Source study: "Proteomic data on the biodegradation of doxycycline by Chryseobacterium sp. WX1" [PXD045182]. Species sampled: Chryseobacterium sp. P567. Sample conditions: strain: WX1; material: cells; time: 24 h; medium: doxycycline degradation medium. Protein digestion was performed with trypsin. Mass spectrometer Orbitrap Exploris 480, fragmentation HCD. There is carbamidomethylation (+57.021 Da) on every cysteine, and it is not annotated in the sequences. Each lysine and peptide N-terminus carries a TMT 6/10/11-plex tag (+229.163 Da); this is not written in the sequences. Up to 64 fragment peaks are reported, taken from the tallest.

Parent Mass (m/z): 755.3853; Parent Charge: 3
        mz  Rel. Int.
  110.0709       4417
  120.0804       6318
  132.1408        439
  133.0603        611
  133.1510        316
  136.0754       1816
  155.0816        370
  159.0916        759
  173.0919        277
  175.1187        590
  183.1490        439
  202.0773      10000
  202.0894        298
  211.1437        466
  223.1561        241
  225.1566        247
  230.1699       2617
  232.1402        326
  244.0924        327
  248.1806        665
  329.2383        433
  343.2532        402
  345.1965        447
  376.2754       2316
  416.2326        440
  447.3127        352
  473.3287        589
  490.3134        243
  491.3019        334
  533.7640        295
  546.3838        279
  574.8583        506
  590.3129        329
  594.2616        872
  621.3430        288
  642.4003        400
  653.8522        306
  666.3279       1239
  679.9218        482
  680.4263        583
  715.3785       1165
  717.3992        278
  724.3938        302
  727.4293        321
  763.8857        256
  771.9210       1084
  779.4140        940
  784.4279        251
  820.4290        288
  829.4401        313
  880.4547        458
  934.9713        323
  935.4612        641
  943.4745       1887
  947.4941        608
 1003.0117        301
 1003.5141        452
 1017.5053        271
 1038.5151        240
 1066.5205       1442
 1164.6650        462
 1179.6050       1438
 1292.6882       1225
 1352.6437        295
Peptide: DASYITGEIIHINGGDFVGG
Conf.: secure, 99%
PTMs: only the fixed ones
Formula: C98[13C]4H155N24[15N]O33
Precursor mass error: +0.8 ppm
Share of listed intensity explained: 48%
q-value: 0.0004
Neutral mass: 2263.134 Da
Annotated peaks: immonium F = 120.0804, immonium H = 110.0709, tag ion = 230.1699, b16++ = 943.4745, immonium Y = 136.0754, b8 = 1066.5205, b9 = 1179.6050, b4 = 666.3279, b10 = 1292.6882, b11++ = 715.3785, b12++ = 771.9210, b5 = 779.4140, y2 = 133.0603, b6 = 880.4547, b1 = 345.1965, b2 = 416.2326, b13-NH3++ = 820.4290